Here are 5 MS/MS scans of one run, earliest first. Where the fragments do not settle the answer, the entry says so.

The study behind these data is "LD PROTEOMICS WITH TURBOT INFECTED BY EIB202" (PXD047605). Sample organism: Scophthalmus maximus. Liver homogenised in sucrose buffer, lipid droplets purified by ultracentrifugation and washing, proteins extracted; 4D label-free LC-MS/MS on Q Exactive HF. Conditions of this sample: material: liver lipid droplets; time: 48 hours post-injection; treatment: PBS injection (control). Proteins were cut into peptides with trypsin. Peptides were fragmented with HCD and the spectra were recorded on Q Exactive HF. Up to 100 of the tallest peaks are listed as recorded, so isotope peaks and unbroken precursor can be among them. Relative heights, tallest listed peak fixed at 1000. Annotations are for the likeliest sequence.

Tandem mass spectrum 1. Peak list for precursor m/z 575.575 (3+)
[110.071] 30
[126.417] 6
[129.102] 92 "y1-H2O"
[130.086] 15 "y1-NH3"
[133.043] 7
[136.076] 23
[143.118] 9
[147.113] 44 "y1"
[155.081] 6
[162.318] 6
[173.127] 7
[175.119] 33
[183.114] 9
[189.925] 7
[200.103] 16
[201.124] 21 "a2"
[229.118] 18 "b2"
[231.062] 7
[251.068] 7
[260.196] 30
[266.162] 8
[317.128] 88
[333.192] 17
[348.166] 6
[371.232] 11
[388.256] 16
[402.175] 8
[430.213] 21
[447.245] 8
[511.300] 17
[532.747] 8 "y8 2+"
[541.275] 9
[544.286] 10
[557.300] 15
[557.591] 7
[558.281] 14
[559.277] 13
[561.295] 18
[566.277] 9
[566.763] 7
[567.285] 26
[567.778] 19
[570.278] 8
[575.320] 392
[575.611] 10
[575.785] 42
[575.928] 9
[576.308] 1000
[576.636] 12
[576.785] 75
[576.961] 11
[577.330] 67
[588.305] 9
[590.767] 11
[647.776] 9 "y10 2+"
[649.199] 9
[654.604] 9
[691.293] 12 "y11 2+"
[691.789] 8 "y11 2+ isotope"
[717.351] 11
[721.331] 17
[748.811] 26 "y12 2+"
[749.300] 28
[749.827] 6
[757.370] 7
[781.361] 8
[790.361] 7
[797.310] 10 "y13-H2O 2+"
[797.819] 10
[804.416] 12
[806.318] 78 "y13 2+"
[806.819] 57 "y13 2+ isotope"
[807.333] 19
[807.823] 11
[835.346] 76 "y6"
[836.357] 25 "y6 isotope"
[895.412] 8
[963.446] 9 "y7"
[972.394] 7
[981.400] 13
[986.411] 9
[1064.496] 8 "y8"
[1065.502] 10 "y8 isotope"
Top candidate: IDDSDDTKPEEW[Dioxidation]DK (80%)

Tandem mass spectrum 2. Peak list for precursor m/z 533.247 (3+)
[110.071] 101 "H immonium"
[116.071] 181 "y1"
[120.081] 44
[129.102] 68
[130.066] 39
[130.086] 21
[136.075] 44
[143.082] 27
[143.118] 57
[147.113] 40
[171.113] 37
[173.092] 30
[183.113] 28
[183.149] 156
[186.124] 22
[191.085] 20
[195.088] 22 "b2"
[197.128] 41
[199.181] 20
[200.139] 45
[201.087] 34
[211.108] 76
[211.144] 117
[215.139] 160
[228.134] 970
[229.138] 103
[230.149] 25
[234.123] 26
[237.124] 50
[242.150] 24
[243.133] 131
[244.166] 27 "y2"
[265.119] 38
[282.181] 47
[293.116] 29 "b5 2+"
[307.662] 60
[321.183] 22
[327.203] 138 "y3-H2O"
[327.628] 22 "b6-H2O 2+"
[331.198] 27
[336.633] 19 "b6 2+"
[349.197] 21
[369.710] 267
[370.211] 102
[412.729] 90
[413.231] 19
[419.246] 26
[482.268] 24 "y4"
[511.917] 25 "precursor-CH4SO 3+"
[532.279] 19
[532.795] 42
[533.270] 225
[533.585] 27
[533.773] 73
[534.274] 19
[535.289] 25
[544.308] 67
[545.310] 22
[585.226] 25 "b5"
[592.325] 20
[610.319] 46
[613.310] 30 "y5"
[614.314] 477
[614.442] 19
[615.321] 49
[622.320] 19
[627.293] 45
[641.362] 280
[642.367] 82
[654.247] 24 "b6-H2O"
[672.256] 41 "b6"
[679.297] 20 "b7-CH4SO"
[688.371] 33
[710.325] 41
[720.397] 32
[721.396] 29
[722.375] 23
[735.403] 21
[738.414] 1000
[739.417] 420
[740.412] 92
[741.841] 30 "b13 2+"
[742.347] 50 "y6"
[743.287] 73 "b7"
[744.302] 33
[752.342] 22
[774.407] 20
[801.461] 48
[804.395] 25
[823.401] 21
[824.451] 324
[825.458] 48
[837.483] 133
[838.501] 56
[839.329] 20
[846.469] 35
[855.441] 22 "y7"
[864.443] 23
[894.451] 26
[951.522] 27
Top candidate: HGM[Oxidation]WGSALEMHTKP (90%)
Mods: oxidation on M3

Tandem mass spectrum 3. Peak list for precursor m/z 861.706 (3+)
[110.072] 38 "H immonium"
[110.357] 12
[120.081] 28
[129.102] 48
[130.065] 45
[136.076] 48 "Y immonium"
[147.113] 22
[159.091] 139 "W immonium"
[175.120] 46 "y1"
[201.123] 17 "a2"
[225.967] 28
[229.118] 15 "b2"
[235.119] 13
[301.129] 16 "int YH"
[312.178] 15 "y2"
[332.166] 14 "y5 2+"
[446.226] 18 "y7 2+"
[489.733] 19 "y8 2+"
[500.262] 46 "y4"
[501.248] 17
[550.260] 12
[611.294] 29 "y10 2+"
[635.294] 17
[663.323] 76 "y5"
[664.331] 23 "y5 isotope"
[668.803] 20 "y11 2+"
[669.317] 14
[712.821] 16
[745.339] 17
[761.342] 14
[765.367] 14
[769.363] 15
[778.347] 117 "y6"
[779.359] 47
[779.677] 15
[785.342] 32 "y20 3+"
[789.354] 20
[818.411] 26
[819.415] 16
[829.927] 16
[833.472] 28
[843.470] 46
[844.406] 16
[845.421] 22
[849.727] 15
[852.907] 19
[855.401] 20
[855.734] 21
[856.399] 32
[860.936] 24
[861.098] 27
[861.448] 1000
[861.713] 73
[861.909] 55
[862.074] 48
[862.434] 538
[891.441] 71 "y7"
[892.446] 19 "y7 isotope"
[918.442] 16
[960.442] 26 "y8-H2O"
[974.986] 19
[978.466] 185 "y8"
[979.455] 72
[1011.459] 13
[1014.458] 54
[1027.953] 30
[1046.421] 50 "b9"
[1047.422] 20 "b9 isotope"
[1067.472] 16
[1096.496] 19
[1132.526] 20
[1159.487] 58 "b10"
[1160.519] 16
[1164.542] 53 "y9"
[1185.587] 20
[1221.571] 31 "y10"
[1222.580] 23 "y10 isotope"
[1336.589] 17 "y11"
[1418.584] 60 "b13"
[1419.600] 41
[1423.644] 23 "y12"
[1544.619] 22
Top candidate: LDYHTDDEGLSN[Deamidated]GWSLDYSTHR isolated at M+1 (90%)
Mods: deamidation on N12

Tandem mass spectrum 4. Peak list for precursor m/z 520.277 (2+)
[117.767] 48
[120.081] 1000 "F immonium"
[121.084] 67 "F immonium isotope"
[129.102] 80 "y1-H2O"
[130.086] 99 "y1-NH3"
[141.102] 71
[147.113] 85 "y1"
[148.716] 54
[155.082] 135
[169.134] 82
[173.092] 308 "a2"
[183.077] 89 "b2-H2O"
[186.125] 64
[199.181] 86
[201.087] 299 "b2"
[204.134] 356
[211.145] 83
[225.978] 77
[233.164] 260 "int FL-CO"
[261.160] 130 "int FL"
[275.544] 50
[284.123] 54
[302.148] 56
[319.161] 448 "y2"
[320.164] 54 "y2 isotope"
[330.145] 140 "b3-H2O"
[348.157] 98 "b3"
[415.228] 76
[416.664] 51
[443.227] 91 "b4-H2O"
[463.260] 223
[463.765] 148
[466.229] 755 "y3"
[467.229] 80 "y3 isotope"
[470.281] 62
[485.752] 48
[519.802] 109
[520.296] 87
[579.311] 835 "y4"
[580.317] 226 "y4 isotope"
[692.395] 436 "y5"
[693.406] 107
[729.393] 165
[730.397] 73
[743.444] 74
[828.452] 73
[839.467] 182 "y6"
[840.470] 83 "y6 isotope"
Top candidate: EAFLLFD[Carbamidomethyl]K (70%) / EAFLLFDK[Carbamidomethyl] (5%)
The peaks do not settle the modification site.

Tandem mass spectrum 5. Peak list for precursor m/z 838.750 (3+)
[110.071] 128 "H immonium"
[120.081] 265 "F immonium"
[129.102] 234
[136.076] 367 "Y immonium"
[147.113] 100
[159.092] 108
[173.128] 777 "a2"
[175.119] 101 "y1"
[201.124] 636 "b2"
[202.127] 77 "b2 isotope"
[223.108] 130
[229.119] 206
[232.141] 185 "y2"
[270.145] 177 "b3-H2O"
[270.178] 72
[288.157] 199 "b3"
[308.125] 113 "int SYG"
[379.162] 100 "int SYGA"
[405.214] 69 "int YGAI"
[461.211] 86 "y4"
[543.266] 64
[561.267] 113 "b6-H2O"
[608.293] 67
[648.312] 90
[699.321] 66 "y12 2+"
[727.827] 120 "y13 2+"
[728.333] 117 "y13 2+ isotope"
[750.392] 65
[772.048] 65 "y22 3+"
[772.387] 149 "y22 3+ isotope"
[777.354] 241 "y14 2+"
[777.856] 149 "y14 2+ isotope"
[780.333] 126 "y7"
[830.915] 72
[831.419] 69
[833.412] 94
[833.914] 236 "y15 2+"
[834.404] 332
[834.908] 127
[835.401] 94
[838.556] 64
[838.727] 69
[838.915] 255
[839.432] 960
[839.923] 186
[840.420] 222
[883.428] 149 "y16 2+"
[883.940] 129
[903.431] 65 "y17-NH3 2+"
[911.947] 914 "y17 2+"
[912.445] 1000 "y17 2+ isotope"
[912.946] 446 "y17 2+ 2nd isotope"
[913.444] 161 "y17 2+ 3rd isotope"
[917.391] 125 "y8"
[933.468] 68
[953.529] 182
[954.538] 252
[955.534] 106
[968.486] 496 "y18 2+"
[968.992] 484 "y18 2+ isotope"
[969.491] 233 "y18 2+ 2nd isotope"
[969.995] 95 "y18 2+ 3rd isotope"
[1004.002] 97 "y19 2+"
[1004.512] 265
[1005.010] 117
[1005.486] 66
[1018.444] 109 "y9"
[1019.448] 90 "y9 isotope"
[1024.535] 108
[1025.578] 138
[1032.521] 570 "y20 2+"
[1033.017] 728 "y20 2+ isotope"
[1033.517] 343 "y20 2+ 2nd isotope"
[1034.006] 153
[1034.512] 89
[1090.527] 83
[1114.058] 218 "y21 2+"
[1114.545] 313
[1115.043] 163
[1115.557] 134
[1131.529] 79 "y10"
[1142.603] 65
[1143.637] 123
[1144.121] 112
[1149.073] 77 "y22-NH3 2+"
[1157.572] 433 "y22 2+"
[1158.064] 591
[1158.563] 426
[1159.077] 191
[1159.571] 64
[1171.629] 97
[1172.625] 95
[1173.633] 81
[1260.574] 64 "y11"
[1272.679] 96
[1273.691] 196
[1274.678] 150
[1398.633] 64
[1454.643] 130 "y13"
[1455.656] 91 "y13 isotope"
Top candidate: SLSYGAIGVIVGHELTHGFDNN[Deamidated]GR (90%) / SLSYGAIGVIVGHELTHGFDN[Deamidated]NGR (5%)
The peaks do not settle the modification site.
Mods: deamidation on N22